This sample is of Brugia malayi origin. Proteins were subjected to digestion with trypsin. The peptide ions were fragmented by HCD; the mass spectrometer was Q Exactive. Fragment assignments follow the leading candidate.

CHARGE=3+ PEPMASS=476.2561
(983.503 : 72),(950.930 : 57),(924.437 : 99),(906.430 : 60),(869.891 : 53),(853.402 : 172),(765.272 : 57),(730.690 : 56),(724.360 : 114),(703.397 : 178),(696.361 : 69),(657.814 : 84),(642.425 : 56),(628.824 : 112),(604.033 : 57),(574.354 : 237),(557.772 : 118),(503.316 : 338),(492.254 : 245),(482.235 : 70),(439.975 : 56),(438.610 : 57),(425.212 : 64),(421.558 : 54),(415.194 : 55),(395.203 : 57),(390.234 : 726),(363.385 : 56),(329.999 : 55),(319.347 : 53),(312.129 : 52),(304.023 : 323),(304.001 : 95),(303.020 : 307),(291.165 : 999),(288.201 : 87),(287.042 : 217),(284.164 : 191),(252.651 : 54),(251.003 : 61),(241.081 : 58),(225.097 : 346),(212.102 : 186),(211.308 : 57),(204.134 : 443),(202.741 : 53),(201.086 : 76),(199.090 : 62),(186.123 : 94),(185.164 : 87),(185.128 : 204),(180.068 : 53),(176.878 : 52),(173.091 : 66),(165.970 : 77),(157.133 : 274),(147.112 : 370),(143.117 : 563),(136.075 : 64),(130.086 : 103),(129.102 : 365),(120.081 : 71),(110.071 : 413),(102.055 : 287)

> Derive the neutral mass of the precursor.
First m/z − 1.00728, then × 3: 1425.746 Da.

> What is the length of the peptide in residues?
Length: 14 residues.

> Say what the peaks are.
y1 147.112, y2 204.134, y3 291.165, y4 390.234, y5 503.316, y6 574.354, y7 703.397, y12(2+) 628.824, b4 395.203, b5 482.235, b7 724.360, b8 853.402, b9 924.437, y1-18 129.102, y1-17 130.086, y2-18 186.123, b9-18 906.430, a2 143.117, a7 696.361, int(AL-28) 157.133, int(EA-28) 173.091, int(AL) 185.128, int(EA) 201.086, int(SH) 225.097, int(SHS) 312.129, int(LSHS) 425.212, immonium E 102.055, immonium H 110.071

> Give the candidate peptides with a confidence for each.
GLSHSLEEALVSGK, 99%

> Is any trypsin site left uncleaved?
None.